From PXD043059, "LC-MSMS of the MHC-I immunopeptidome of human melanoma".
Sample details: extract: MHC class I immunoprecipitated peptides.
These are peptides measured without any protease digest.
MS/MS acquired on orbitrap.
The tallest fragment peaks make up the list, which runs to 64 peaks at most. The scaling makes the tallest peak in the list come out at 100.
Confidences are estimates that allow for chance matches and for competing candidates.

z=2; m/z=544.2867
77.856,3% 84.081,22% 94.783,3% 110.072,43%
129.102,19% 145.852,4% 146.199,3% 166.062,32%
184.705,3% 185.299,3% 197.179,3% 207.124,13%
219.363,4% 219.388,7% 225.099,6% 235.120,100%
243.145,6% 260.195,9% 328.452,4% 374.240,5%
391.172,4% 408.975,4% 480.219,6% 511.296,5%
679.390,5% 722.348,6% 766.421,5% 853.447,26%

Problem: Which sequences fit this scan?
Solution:
- PHSSPAHNKL - secure

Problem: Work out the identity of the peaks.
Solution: imm(K-NH3) at 84.081 | imm(H) at 110.072 | a2+ at 207.124 | int. HS at 225.099 | b2+ at 235.120 | int. NK at 243.145 | y2+ at 260.195 | y3+ at 374.240 | b4-H2O+ at 391.172 | y4+ at 511.296 | y6+ at 679.390 | y7+ at 766.421 | y8+ at 853.447